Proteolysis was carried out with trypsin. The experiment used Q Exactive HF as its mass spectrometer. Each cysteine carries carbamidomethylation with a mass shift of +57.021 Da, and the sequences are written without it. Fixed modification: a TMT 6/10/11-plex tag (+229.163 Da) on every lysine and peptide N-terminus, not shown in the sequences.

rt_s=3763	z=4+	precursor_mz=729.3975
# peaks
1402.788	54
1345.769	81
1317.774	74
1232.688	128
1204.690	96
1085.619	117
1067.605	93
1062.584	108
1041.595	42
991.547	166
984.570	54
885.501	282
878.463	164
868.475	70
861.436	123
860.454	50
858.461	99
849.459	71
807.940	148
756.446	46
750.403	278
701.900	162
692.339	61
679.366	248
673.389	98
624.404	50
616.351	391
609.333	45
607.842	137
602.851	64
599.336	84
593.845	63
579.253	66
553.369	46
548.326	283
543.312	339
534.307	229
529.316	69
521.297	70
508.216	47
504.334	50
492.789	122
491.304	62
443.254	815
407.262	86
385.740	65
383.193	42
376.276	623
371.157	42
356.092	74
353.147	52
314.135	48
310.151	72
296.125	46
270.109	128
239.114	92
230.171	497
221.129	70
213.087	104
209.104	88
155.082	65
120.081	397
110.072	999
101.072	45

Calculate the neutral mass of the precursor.
Using (m/z − 1.00728) × 4, the mass is 2913.561 Da.

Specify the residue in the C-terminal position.
K (lysine).

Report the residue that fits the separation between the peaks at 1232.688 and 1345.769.
Between the peaks lies a gap of 113.081, matching leucine or isoleucine (L/I), for which the residue mass is 113.084.

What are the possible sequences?
RLAAEDVTFIGPDTHAIQAMGDK
Assignment confidence: 0.99

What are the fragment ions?
y1: 376.28
y2: 491.30
y3: 548.33
y4: 679.37
y5: 750.40
y6: 878.46
y7: 991.55
y8: 1062.58
b5++: 385.74
b6: 885.50
b6++: 443.25
b7: 984.57
b7++: 492.79
b8: 1085.62
b8++: 543.31
b9: 1232.69
b10: 1345.77
b10++: 673.39
b11: 1402.79
b11++: 701.90
b13++: 807.94
b14++: 858.46
y6-H2O: 860.45
y6-NH3: 861.44
b3-NH3: 553.37
b4-NH3: 624.40
b6-NH3: 868.48
b8-H2O: 1067.61
b8-H2O++: 534.31
b9-H2O++: 607.84
b14-H2O++: 849.46
a9: 1204.69
a10: 1317.77
int GP: 155.08
int HA: 209.10
int PD: 213.09
int TH: 239.11
int GPD: 270.11
int PDT-H2O: 296.13
int THA: 310.15
int PDT: 314.14
int GPDT: 371.16
int IGPD: 383.19
imm. Q: 101.07
imm. H: 110.07
imm. F: 120.08
tag ion: 230.17

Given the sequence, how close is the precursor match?
The calculated value is m/z 729.3929, and the resulting error is +6.3 ppm.

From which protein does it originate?
Propionyl-CoA carboxylase alpha chain, mitochondrial (Pcca, Q91ZA3), residues 151 to 173.